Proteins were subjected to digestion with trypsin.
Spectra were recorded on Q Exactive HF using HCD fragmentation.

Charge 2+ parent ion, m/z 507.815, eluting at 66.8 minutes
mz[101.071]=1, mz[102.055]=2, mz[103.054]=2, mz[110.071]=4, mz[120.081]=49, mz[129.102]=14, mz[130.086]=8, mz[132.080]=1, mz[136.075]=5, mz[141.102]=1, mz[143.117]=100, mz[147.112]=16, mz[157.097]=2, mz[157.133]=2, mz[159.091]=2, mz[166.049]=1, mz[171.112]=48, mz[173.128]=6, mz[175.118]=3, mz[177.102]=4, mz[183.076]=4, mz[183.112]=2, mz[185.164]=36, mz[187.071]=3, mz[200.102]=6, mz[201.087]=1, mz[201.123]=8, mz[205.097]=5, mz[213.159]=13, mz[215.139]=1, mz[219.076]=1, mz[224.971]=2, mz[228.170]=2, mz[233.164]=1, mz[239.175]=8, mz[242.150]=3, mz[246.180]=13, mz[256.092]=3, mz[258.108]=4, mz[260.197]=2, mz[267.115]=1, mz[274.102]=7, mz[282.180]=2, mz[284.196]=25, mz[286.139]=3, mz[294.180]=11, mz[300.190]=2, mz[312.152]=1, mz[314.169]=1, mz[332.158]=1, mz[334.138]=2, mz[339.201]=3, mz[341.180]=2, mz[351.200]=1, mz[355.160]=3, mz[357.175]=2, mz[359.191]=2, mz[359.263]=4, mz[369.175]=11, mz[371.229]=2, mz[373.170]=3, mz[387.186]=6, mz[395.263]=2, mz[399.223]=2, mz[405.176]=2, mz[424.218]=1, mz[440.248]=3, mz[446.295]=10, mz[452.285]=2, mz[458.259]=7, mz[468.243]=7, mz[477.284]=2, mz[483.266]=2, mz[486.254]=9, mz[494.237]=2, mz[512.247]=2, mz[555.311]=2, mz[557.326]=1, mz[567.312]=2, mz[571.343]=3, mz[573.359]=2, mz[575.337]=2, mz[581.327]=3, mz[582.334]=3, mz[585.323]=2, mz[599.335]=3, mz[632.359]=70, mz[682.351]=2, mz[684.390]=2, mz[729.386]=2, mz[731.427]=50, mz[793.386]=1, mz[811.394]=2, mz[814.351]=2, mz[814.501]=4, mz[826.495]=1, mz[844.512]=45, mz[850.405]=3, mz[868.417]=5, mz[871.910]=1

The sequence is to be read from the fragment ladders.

Precursor m/z = 507.815, charge = 2+, neutral mass = 1013.615 Da.

Stepping through the y ions from the C-terminus, beginning from water plus a proton (19.018):
y1 147.112: +128.094 = K
y2 246.180: +99.068 = V
y3 359.263: +113.083 = L/I
y4 446.295: +87.032 = S
y5 575.337: +129.042 = E
y6 632.359: +57.022 = G
y7 731.427: +99.068 = V
y8 844.512: +113.085 = L/I
From the last y ion to the whole peptide (MH+): 170.11 = a gap, perhaps A + V, or G + L/I

Here is the b series, read from the N-terminus and starting from a proton (1.007):
b2 171.112: +170.105 = a gap, perhaps A + V, or G + L/I
b3 284.196: +113.084 = L/I

Putting the steps together: [170.105]LVGESLVK. This is not a full sequence. Any L could be I.

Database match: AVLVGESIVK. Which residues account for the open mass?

Gap 170.105 -> AV (170.106)
The whole peptide comes to 1013.612 Da, against 1013.615 measured.

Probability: 0.99
What each peak is: 147.112 [y(1)] | 246.180 [y(2)] | 359.263 [y(3)] | 446.295 [y(4)] | 575.337 [y(5)] | 632.359 [y(6)] | 731.427 [y(7)] | 844.512 [y(8)] | 171.112 [b(2)] | 284.196 [b(3)] | 129.102 [y(1)-H2O] | 130.086 [y(1)-NH3] | 228.170 [y(2)-H2O] | 557.326 [y(5)-H2O] | 826.495 [y(8)-H2O] | 143.117 [a(2)] | 157.097 [int. VG] | 173.128 [int. SI-CO] | 183.112 [int. SI-H2O] | 185.164 [int. VL-CO] | 187.071 [int. GE] | 201.123 [int. SI] | 213.159 [int. VL] | 256.092 [int. GES-H2O] | 274.102 [int. GES] | 282.180 [int. SIV-H2O] | 286.139 [int. VGE] | 300.190 [int. SIV] | 373.170 [int. VGES] | 387.186 [int. GESI] | 399.223 [int. LVGE] | 102.055 [Imm-E]